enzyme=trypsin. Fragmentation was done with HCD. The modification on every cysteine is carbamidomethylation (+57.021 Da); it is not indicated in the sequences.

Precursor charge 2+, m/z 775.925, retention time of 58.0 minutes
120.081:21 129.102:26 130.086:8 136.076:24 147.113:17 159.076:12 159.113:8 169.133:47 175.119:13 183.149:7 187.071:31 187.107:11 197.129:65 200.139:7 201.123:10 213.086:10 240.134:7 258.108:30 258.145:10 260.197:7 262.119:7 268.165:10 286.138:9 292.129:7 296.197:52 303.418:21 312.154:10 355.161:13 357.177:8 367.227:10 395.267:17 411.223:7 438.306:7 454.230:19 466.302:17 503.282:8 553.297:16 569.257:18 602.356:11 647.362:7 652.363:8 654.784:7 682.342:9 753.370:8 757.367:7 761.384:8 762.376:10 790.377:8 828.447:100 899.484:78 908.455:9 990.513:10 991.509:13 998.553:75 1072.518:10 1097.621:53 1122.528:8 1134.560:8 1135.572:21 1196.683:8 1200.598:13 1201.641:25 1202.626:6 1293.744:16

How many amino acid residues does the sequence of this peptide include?
15 residues.

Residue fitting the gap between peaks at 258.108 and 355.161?
The match is proline (P): gap 97.053, residue mass 97.053.

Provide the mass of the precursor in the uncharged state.
First m/z − 1.00728, then × 2: 1549.835 Da.

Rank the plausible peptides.
DAAPVVVAPEVQDIK 99%

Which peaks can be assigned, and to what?
129.102 -> y1-18, 130.086 -> y1-17, 147.113 -> y1, 159.076 -> a2, 169.133 -> internal-PV-28, 187.071 -> b2, 197.129 -> internal-PV, 240.134 -> internal-AAP, 258.108 -> b3, 260.197 -> y2, 268.165 -> internal-APV, 296.197 -> internal-PVV, 355.161 -> b4, 357.177 -> internal-EVQ, 395.267 -> internal-PVVV, 454.230 -> b5, 466.302 -> internal-PVVVA, 503.282 -> y4, 553.297 -> b6, 569.257 -> internal-PEVQD, 602.356 -> y5, 652.363 -> b7, 682.342 -> internal-PEVQDI, 828.447 -> y7, 899.484 -> y8, 998.553 -> y9, 1097.621 -> y10, 1196.683 -> y11, 1293.744 -> y12

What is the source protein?
40S ribosomal protein S5 (RPS5, A0A2B4SG92), residues 10 to 24.

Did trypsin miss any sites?
No site was missed.